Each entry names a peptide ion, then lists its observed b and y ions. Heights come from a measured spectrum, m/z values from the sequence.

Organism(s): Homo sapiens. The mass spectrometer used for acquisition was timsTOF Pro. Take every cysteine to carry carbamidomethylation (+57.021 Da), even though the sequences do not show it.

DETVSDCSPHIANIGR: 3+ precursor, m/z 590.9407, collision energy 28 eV
> 232.140 138 (y2)
> 245.077 421 (b2)
> 346.124 457 (b3)
> 390.727 224 (y7++)
> 439.254 271 (y8++)
> 445.193 247 (b4)
> 459.267 267 (y4)
> 482.770 387 (y9++)
> 530.305 72 (y5)
> 532.225 149 (b5)
> 562.785 181 (y10++)
> 620.299 357 (y11++)
> 643.389 369 (y6)
> 663.815 921 (y12++)
> 713.349 1000 (y13++)
> 763.873 177 (y14++)
> 780.448 70 (y7)
> 877.500 152 (y8)
> 894.315 172 (b8)
> 964.532 256 (y9)
> 1124.563 143 (y10)
> 1239.590 152 (y11)
> 1312.547 127 (b12)
> 1326.622 88 (y12)

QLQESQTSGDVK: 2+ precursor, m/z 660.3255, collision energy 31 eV
> 246.181 362 (y2)
> 370.208 517 (b3)
> 418.230 974 (y4)
> 505.262 237 (y5)
> 586.283 216 (b5)
> 606.309 254 (y6)
> 714.342 155 (b6)
> 734.368 578 (y7)
> 815.389 224 (b7)
> 821.400 1000 (y8)
> 950.443 668 (y9)
> 1078.501 250 (y10)

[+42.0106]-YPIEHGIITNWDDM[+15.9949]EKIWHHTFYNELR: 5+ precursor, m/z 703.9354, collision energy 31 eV
> 288.203 1000 (y2)
> 531.289 701 (y4)
> 540.267 870 (y8++)
> 608.797 636 (y9++)
> 694.352 136 (y5)
> 701.836 968 (y10++)
> 758.378 480 (y11++)
> 822.426 539 (y12++)
> 841.420 351 (y6)
> 852.425 656 (b7)
> 872.388 695 (b14++)
> 942.468 474 (y7)
> 1079.527 409 (y8)
> 1216.586 331 (y9)

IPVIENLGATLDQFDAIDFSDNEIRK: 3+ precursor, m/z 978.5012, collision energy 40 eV
> 310.213 826 (b3)
> 423.297 432 (b4)
> 504.759 1000 (y8++)
> 545.341 629 (y4)
> 552.339 659 (b5)
> 562.273 371 (y9++)
> 618.815 591 (y10++)
> 654.333 705 (y11++)
> 659.383 205 (y5)
> 666.382 735 (b6)
> 711.847 364 (y12++)
> 779.466 599 (b7)
> 785.381 705 (y13++)
> 836.488 803 (b8)
> 849.410 599 (y14++)
> 861.442 273 (y7)
> 907.525 500 (b9)
> 1008.511 583 (y8)
> 1008.572 409 (b10)
> 1049.508 197 (y18++)
> 1121.656 530 (b11)
> 1123.538 447 (y9)
> 1191.582 439 (y21++)
> 1236.622 735 (y10)
> 1312.646 379 (y23++)